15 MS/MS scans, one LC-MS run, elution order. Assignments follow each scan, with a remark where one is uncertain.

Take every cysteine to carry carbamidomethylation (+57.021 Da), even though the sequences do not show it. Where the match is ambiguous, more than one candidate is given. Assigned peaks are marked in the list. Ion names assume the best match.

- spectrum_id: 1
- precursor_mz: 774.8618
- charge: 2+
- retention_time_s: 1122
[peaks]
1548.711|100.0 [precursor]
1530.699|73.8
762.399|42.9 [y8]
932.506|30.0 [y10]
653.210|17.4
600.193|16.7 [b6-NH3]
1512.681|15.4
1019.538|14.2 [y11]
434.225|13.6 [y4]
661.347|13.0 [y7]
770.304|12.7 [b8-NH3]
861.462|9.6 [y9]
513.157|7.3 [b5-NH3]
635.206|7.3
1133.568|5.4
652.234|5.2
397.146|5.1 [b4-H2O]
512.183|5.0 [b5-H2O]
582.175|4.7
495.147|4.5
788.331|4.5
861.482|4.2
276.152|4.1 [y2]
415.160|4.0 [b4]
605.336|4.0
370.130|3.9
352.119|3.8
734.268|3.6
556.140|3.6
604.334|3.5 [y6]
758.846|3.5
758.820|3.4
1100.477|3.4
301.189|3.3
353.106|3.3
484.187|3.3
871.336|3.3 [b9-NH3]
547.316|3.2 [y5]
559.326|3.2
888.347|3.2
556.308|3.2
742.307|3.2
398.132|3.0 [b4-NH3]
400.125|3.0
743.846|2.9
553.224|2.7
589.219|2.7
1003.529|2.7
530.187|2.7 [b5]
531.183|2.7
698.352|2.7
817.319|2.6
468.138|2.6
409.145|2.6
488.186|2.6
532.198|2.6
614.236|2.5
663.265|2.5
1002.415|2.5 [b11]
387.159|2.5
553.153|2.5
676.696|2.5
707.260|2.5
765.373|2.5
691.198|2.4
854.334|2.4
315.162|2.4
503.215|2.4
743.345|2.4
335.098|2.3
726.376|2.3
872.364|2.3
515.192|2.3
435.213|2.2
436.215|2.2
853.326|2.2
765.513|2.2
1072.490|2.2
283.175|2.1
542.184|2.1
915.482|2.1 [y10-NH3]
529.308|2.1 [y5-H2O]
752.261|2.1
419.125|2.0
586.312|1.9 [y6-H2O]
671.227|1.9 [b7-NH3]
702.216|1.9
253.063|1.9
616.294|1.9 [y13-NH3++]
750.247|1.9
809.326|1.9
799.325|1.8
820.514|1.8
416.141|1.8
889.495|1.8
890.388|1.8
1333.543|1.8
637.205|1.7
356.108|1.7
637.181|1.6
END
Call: QDGNN(deam)SAVTGGIGTEK (0.60); alternatively QDGN(deam)NSAVTGGIGTEK (0.35)
Localization is not certain.

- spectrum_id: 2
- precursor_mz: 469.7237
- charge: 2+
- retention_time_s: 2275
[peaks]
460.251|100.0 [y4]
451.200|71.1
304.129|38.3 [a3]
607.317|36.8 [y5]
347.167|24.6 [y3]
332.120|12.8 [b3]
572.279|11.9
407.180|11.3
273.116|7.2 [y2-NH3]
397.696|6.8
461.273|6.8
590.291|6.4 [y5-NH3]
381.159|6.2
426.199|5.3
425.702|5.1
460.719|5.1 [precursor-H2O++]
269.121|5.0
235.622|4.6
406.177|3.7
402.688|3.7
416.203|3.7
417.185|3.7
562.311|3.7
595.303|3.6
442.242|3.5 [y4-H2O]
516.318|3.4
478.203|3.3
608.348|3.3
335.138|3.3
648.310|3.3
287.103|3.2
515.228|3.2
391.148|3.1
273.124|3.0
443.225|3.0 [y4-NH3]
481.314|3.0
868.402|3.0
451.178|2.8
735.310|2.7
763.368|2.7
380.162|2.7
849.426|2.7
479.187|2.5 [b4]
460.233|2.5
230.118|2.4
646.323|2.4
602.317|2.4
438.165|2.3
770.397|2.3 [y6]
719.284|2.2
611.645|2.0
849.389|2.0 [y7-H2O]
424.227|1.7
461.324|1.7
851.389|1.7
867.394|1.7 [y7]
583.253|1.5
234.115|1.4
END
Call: AN(-nh3)YFLGDR (0.70); alternatively other (0.30)

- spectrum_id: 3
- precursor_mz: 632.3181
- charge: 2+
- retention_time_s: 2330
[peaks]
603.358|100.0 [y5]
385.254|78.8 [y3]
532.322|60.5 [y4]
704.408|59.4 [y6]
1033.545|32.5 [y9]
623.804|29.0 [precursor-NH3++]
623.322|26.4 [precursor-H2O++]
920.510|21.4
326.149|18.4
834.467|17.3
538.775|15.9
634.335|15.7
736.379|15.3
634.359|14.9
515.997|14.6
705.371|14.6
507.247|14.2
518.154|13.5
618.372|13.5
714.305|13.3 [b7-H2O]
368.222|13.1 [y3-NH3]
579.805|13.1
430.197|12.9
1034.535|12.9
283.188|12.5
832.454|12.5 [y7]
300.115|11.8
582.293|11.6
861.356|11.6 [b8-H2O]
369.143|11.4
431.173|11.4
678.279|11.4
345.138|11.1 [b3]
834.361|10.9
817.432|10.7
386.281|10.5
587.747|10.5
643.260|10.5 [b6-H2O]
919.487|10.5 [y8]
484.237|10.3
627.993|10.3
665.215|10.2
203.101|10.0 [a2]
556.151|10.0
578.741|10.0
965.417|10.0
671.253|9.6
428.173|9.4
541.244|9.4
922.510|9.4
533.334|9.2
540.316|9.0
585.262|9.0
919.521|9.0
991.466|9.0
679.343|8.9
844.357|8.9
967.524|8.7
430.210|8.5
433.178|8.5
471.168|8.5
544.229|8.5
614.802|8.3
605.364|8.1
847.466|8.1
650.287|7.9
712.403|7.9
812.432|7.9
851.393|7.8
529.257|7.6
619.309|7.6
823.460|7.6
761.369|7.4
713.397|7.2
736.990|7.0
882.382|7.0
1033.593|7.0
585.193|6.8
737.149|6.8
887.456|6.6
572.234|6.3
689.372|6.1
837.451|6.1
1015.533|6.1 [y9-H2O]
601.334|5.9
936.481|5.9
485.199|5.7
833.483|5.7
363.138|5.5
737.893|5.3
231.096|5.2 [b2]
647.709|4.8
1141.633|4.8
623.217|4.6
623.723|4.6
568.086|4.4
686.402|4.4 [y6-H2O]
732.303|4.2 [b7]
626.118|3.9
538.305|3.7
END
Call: TENSQTAFPLR (0.99)
Order not fixed by the main ion series: T1-E2, P9-R11

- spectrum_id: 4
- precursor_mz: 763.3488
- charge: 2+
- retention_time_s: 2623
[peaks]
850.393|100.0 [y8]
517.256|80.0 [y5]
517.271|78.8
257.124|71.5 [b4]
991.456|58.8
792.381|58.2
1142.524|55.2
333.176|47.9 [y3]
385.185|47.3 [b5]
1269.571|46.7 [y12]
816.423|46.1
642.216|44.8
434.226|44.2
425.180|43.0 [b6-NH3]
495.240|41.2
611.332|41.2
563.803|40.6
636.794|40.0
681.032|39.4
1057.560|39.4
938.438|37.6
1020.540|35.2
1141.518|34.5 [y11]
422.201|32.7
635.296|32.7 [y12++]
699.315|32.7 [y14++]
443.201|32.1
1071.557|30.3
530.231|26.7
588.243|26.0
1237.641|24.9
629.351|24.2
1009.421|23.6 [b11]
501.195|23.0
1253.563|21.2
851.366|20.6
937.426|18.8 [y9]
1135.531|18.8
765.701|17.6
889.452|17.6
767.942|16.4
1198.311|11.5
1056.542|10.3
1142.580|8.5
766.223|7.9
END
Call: GAGAQGFSGFQ(deam)PSDAK (0.80); alternatively other (0.20)

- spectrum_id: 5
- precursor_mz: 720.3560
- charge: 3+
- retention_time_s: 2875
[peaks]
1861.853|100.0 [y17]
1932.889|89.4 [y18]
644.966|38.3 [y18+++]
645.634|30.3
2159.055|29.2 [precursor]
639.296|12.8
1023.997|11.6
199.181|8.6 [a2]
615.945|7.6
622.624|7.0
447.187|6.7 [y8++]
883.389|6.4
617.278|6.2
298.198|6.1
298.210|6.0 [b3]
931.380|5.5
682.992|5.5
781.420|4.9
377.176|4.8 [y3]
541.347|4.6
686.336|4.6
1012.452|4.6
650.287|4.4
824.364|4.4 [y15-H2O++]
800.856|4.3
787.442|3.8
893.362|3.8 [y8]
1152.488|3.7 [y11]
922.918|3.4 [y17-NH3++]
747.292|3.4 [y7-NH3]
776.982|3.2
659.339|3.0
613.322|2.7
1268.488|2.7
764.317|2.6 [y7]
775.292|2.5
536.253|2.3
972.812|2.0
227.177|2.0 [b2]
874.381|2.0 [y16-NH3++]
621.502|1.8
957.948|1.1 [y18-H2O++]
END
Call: LIAPVELRN(deam)GTTEDNGTDSR (0.70); alternatively other (0.30)

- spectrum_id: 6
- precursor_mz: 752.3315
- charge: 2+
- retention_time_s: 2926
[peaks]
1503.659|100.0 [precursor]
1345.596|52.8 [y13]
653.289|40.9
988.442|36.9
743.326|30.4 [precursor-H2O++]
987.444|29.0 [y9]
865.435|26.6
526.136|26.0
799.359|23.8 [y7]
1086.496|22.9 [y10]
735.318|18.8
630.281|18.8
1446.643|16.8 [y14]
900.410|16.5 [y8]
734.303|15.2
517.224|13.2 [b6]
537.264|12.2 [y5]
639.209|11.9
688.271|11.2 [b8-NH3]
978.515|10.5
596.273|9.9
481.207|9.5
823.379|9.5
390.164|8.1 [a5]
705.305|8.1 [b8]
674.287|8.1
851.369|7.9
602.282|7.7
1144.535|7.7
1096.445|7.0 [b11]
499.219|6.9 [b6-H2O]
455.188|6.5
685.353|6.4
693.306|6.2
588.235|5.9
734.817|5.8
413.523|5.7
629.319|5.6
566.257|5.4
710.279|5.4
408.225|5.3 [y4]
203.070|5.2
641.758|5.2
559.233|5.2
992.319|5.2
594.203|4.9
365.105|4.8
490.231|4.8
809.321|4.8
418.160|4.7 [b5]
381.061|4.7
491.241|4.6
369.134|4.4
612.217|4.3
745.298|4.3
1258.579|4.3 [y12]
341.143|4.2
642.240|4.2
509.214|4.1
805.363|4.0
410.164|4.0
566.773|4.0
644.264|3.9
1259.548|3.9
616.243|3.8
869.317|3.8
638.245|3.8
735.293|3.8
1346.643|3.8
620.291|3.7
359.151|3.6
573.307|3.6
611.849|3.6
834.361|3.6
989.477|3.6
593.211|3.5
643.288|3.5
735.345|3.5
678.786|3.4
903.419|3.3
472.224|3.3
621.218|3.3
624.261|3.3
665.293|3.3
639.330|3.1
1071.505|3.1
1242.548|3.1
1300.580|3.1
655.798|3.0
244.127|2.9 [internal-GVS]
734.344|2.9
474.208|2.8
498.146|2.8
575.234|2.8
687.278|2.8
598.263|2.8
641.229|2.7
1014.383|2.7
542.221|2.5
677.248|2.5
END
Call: GTSN(deam)GVSTDFEGGFK (0.95)
Order not fixed by the main ion series: N4-G5, D9-F10, G12-K15

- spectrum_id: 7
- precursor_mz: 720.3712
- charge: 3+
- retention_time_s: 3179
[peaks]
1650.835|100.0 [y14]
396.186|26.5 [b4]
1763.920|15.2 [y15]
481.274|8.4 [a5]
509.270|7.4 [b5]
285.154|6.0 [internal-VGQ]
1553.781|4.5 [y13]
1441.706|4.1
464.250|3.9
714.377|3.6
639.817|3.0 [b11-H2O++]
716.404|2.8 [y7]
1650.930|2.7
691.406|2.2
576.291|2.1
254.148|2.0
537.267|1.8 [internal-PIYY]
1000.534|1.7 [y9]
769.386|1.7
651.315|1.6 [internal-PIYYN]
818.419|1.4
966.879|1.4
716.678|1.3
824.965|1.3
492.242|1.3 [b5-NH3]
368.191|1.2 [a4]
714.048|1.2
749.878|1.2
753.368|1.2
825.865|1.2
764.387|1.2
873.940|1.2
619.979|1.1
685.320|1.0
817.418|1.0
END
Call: (pyro)-EVGQIPIYYNHFSTGRPAK (0.35); alternatively other (0.65)

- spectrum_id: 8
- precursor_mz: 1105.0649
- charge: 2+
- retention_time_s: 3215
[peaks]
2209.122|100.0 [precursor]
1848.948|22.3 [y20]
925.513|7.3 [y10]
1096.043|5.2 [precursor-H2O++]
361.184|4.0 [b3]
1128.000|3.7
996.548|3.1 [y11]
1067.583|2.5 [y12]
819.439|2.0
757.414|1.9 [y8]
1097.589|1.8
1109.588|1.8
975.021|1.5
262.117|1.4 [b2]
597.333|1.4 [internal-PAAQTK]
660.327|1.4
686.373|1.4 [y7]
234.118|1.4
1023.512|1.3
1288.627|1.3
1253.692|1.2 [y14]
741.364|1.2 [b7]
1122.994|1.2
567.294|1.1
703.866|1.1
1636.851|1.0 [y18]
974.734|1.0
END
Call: NFVPDPAQSSVAAPAAQTKPAAA (0.90)
Order not fixed by the main ion series: N1-F2, P4-D5, P6-A7, Q8-S9, S10-V11, P14-A15, Q17-A23

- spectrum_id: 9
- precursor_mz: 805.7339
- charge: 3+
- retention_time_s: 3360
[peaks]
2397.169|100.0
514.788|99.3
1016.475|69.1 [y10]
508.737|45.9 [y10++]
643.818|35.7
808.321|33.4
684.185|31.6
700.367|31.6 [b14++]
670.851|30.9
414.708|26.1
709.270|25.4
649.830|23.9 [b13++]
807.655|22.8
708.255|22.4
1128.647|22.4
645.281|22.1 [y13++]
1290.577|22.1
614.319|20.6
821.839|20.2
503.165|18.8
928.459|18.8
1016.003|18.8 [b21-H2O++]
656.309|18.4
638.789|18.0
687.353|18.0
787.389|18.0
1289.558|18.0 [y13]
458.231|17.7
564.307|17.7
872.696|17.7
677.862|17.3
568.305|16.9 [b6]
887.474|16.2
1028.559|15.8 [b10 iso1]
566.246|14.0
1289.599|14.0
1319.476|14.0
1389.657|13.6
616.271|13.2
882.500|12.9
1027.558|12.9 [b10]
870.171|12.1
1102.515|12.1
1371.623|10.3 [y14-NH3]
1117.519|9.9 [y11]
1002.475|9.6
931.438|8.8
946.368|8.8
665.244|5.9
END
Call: KPEAAAQFALVN(deam)GTPGGTSSYGYK (0.60); alternatively other (0.40)

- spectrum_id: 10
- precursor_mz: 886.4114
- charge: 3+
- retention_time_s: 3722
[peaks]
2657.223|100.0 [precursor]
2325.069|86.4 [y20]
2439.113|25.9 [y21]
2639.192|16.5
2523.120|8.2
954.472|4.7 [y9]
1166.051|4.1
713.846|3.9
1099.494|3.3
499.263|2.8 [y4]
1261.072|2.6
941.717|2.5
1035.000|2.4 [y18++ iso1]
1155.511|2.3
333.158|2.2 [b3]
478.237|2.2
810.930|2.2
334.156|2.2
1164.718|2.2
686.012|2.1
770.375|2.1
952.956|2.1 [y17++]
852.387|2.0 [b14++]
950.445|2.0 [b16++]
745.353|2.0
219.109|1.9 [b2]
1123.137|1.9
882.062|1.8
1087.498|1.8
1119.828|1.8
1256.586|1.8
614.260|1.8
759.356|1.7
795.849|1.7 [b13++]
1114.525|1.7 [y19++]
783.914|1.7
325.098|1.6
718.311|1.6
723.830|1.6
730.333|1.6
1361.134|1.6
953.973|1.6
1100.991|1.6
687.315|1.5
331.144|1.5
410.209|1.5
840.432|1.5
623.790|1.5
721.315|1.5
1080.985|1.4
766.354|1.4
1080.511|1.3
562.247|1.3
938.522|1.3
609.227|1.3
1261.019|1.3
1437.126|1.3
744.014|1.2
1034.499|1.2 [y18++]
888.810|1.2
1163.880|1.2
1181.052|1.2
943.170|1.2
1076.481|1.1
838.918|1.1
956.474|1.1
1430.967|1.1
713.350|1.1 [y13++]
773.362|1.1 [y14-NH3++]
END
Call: FANPCYTQIHPTCIPVSGDHQSK (0.90)
Order not fixed by the main ion series: F1-A2, T7-H10, P11-C13, P15-V16, S17-D19, H20-K23

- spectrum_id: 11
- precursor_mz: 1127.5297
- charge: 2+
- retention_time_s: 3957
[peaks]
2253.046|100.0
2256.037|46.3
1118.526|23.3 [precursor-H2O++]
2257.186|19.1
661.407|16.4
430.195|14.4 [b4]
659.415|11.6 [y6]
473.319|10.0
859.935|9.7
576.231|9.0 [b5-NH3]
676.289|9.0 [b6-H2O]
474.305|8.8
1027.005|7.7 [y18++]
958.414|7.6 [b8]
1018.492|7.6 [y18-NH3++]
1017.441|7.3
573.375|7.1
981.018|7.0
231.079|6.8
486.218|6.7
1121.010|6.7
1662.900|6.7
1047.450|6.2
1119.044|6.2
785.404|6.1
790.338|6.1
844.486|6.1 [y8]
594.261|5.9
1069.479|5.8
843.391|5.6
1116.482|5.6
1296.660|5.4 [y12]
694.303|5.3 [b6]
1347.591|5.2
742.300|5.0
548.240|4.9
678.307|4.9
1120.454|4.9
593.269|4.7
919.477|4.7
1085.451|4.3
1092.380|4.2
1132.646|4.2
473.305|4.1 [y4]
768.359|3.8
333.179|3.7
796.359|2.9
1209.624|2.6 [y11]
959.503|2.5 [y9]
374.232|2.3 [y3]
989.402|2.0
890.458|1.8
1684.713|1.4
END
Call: NSLN(deam)YTTYSSYDGQSVVNIK (0.60); alternatively N(deam)SLNYTTYSSYDGQSVVNIK (0.35)
Localization is not certain.

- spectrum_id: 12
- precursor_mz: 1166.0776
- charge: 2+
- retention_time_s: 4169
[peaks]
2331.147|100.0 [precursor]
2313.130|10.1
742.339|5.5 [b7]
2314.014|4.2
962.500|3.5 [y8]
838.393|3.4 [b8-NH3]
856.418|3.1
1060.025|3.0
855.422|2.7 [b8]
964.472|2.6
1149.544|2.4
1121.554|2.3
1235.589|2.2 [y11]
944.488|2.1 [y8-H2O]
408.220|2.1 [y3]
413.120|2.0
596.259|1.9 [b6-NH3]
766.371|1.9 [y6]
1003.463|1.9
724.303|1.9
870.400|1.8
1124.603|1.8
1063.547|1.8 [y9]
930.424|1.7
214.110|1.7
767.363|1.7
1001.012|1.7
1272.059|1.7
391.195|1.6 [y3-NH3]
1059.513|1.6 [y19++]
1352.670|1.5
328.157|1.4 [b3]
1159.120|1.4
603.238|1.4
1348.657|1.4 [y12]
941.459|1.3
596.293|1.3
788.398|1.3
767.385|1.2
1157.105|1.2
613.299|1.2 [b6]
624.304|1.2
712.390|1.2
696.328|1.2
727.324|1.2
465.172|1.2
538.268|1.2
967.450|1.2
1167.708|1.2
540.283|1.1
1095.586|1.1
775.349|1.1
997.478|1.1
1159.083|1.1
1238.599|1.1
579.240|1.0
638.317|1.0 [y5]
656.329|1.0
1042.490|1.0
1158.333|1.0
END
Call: VNNN(deam)GIEIQLDGTPVQTENFK (0.90)
Order not fixed by the main ion series: V1-N2, N4-I6, D11-G12, P14-V15, T17-E18, N19-K21

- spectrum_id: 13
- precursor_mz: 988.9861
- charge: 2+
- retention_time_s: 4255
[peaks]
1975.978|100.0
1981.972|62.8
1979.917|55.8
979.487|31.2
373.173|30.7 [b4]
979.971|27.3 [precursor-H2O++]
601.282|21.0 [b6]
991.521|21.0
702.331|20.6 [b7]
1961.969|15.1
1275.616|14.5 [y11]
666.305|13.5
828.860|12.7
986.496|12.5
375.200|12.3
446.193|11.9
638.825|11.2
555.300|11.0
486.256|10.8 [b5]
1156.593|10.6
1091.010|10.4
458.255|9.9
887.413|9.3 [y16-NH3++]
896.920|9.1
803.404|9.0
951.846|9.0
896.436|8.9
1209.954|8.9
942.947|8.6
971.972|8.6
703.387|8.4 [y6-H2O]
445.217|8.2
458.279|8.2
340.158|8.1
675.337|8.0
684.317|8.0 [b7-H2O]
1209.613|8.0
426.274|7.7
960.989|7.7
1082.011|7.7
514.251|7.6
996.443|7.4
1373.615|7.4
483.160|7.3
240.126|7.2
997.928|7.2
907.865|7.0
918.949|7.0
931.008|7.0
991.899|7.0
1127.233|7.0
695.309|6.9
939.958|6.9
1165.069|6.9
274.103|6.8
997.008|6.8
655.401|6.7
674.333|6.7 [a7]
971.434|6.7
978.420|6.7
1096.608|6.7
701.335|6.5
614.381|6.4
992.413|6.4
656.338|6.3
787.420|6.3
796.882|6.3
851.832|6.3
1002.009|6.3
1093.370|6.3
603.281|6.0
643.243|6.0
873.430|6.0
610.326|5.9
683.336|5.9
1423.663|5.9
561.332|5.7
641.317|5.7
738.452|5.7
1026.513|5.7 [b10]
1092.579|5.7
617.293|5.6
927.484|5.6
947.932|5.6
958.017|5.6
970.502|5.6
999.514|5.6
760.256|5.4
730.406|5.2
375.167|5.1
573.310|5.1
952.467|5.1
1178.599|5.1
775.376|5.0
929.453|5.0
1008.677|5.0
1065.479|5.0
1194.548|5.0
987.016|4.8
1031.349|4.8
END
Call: VSADIN(deam)TPLNDDNTALFR (0.80); alternatively other (0.20)

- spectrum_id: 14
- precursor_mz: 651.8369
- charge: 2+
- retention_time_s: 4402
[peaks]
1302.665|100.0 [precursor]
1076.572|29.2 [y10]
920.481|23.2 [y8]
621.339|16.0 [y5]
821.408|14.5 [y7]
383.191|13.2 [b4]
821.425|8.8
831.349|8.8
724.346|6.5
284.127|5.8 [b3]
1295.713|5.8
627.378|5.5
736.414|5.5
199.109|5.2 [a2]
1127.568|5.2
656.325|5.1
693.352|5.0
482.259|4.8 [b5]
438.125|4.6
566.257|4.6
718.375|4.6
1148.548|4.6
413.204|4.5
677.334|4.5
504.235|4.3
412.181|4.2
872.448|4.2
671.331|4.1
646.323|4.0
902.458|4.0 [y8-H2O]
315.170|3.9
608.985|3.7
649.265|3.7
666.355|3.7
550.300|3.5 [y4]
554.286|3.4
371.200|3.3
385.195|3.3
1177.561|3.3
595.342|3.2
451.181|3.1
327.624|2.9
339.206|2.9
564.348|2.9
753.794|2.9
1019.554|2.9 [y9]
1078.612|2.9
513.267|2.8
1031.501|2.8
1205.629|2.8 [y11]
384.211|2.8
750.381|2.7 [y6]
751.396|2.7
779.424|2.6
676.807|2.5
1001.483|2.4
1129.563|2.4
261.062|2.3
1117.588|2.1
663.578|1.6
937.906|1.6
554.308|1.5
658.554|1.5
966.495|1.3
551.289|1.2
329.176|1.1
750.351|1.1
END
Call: PEGVVAEAFIDR (0.99)
Order not fixed by the main ion series: F9-R12

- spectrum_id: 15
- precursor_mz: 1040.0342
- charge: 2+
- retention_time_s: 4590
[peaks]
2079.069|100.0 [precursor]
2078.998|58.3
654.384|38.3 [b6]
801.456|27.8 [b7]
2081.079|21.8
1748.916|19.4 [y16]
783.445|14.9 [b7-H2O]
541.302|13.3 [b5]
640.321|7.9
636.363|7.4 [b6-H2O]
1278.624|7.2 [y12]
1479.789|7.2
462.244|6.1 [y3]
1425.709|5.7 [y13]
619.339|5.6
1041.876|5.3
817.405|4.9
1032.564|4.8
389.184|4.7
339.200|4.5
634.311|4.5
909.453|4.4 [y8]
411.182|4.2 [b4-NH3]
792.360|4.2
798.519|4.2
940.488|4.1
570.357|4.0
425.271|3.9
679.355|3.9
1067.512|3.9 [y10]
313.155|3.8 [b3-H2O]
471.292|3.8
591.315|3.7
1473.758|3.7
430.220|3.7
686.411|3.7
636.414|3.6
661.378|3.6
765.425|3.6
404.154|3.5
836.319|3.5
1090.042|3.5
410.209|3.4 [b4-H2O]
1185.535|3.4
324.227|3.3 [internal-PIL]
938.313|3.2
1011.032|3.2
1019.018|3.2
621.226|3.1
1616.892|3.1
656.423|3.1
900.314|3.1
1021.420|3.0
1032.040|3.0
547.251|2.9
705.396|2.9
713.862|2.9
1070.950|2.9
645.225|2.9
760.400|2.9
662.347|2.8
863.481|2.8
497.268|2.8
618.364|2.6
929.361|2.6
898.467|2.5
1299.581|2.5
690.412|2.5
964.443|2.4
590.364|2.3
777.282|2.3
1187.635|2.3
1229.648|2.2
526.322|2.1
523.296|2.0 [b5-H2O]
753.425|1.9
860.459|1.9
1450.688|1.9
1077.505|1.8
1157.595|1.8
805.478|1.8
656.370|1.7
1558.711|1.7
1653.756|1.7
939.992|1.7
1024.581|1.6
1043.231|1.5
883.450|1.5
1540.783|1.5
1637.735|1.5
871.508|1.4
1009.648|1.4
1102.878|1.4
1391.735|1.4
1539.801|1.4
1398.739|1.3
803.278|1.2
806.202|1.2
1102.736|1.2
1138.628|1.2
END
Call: TTQPILFPNASFATGATWR (0.85); alternatively other (0.15)
Order not fixed by the main ion series: T1-Q3, P4-I5, P8-N9, A10-S11, F12-A16, T17-R19

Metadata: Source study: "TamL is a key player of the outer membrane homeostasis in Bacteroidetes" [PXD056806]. The sample was prepared from Flavobacterium johnsoniae. Recorded for this sample: medium: CYE medium. The enzyme used for digestion was trypsin. Mass spectrometer: timsTOF Pro.